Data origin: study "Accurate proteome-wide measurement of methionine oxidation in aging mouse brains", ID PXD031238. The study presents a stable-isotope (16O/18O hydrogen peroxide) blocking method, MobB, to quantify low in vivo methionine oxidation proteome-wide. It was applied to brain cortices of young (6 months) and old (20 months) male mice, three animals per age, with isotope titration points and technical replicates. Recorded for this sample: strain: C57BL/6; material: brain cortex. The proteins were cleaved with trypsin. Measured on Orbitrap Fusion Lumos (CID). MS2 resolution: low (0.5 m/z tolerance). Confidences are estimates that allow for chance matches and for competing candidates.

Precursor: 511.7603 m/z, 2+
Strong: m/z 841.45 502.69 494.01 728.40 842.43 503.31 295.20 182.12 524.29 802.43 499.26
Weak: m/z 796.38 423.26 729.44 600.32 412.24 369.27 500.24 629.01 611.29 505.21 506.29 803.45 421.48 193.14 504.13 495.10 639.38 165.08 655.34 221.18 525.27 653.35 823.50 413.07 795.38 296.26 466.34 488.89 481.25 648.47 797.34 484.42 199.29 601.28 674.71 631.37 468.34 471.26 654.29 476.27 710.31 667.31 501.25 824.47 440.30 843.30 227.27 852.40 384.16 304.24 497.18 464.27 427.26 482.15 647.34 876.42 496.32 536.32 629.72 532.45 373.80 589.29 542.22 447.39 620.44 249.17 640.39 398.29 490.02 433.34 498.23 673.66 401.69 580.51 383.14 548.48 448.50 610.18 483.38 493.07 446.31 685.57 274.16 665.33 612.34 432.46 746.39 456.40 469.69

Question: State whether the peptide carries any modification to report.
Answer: None to report.

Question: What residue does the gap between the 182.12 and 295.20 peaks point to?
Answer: Gap 113.08: leucine or isoleucine (L/I), residue mass 113.08.

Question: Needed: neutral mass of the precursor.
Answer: Taking the proton mass 1.00728 off the m/z and then multiplying by 2 gives 1021.506 Da.

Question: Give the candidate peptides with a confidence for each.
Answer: AVGPSSTQLY - very strong

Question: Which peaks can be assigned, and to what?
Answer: b9 841.45, p-H2O 2+ 502.69, b8 728.40, b9 13C 842.43, y2 295.20, y1 182.12, y4 524.29, b6 499.26, y3 423.26, b8 13C 729.44, b7 600.32, b5 412.24, b6 13C 500.24, y5 611.29, y4 13C 525.27, b9-H2O 823.50, b5 13C 413.07, y7 795.38, b6-H2O 481.25, b7 13C 601.28, a6 471.26, b8-H2O 710.31, y8 852.40, y5 13C 612.34

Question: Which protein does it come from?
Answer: Cytoplasmic FMR1-interacting protein 1 (Cyfip1, Q7TMB8), residues 551 to 560 (other genes whose proteins hold it: 1).

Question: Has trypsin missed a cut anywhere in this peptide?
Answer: None present.

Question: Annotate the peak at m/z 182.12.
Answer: At m/z 182.12: y1, corresponding to the last residue (Y), charge 1+.

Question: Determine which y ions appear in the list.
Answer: y1, y2, y3, y4, y5, y7 and y8.